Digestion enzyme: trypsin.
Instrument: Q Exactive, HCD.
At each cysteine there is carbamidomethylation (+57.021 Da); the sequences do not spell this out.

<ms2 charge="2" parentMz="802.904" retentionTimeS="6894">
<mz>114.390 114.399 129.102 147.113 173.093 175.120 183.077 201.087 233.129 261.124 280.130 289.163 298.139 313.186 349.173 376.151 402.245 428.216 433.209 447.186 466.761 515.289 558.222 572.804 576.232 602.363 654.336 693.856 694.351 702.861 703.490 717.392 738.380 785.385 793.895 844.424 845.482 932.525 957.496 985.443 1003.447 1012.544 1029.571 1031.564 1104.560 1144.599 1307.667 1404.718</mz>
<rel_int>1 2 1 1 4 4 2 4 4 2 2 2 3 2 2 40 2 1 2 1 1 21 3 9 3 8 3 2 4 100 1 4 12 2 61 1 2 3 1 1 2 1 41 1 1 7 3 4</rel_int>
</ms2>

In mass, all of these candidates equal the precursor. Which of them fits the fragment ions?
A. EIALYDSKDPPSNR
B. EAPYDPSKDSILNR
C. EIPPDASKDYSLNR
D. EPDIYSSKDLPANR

EAPYDPSKDSILNR, listed as B.

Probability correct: 99%
Peak labels: y1 (175.120), y2 (289.163), y3 (402.245), y5 (602.363), y6 (717.392), y7 (845.482), y8 (932.525), y8²⁺ (466.761), y9 (1029.571), y9²⁺ (515.289), y10 (1144.599), y10²⁺ (572.804), y11 (1307.667), y11²⁺ (654.336), y12 (1404.718), y12²⁺ (702.861), y13²⁺ (738.380), b2 (201.087), b3 (298.139), b5 (576.232), b9 (1003.447), y9-NH3 (1012.544), y12-H2O²⁺ (693.856), y12-NH3²⁺ (694.351), b2-H2O (183.077), b3-H2O (280.130), b5-H2O (558.222), a2 (173.093), parent-H2O²⁺ (793.895), internal-PY-CO (233.129), internal-PY (261.124), internal-PSK (313.186), internal-PYD (376.151), internal-DPSK (428.216), internal-APYD (447.186)